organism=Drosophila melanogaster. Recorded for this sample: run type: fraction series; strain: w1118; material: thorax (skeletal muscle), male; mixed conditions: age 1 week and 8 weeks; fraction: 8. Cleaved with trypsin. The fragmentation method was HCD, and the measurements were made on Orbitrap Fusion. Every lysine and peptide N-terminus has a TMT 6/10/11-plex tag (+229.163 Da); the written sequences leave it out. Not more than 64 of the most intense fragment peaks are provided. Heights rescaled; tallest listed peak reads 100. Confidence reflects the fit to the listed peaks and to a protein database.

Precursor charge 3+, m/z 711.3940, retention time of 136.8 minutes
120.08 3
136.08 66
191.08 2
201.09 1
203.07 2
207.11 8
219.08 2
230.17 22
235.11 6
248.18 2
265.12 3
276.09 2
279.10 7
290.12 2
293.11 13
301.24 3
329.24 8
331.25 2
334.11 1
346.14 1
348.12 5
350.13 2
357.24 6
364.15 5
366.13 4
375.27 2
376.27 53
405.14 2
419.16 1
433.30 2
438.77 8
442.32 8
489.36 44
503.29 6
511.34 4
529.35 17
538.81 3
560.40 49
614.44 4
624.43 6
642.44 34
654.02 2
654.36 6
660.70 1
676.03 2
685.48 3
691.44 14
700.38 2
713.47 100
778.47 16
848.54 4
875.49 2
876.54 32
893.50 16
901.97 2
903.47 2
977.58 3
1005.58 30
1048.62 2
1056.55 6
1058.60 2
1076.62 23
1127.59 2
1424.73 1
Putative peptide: VLSLAYEAYDSMALK - confident
Modified residues: only the fixed ones; Chemical formula: C92[13C]8H160N18[15N]2O28S; Monoisotopic mass: 2131.1641 Da; Precursor error: -1.8 ppm; Intensity explained: 92%; Neutral mass: 2131.160 Da; Residues the ladder does not order: none
Annotated peaks:
120.08 3 ?
136.08 66 Y immonium
191.08 2 internal SM-CO
201.09 1 internal EA
203.07 2 internal DS
207.11 8 internal AY-CO
219.08 2 internal SM
230.17 22 tag ion
235.11 6 internal AY
248.18 2 ?
265.12 3 internal YE-CO
276.09 2 ?
279.10 7 internal YD
290.12 2 internal SMA
293.11 13 internal YE
301.24 3 a1
329.24 8 b1
331.25 2 ?
334.11 1 internal DSM
346.14 1 internal AYE-H2O
348.12 5 internal YDS-H2O
350.13 2 internal AYD
357.24 6 ?
364.15 5 internal AYE
366.13 4 internal YDS
375.27 2 ?
376.27 53 y1
405.14 2 internal DSMA
419.16 1 ?
433.30 2 ?
438.77 8 ?
442.32 8 b2
489.36 44 y2
503.29 6 ?
511.34 4 b3-H2O
529.35 17 b3
538.81 3 ?
560.40 49 y3
614.44 4 a4
624.43 6 b4-H2O
642.44 34 b4
654.02 2 ?
654.36 6 ?
660.70 1 ?
676.03 2 ?
685.48 3 a5
691.44 14 y4
700.38 2 ?
713.47 100 b5
778.47 16 y5
848.54 4 a6
875.49 2 y6-H2O
876.54 32 b6
893.50 16 y6
901.97 2 ?
903.47 2 ?
977.58 3 a7
1005.58 30 b7
1048.62 2 a8
1056.55 6 y7
1058.60 2 b8-H2O
1076.62 23 b8
1127.59 2 y8
1424.73 1 ?